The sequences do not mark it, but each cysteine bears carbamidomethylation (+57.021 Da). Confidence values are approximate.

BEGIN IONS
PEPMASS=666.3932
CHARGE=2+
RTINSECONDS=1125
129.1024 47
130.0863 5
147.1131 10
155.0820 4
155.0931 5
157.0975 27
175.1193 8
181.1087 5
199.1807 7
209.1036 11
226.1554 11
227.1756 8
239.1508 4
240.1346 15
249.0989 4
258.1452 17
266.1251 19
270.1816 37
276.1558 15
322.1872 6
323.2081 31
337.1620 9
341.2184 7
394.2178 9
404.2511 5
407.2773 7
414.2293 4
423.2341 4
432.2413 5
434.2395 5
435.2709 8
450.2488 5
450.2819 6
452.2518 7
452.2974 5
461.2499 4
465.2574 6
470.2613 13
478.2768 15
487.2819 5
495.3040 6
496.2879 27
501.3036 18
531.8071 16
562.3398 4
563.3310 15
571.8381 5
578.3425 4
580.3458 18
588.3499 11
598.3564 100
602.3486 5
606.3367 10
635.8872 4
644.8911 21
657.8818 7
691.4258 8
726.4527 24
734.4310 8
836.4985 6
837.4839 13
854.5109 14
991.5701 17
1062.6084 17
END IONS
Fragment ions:
ion	m/z
a1	129.1024
y1-NH3	130.0863
y1	147.1131
b1	157.0975
AH-CO internal	181.1087
AH internal	209.1036
KP internal	226.1554
y2-H2O	258.1452
HQ internal	266.1251
b2	270.1816
y2	276.1558
LAH internal	322.1872
b3-H2O	323.2081
AHQ internal	337.1620
b3	341.2184
HQK internal	394.2178
y3	404.2511
LAHQ internal	450.2488
a4	450.2819
PPKE internal	452.2518
AHQK internal	465.2574
b4	478.2768
y8-H2O^2	487.2819
y8^2	496.2879
y4	501.3036
y9^2	531.8071
a5	578.3425
y5-H2O	580.3458
y10^2	588.3499
y5	598.3564
b5	606.3367
p-NH3^2	657.8818
y6	726.4527
b6	734.4310
y7-H2O	836.4985
y7-NH3	837.4839
y7	854.5109
y8	991.5701
y9	1062.6084
Peptide call: (carb)-LLAHQKPPKEK
Reliability: confident
Modified residues: carbamylation on the N-terminus; Chemical formula: C60H102N18O16; Error: -0.2 ppm; Share of listed intensity explained: 78%; Organism: Homo sapiens; Neutral mass: 1330.772 Da; Residues whose order the peaks leave open: none

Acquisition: Organism of origin: Homo sapiens. Recorded for this sample: clinical group: histologically normal; time: adult; material: natural killer cells; extract: basic reversed-phase peptide fractionation; method: basic reversed-phase fractionation, LTQ Orbitrap Elite; fraction: 28. The digest was prepared with trypsin. Precursor fragmentation: HCD.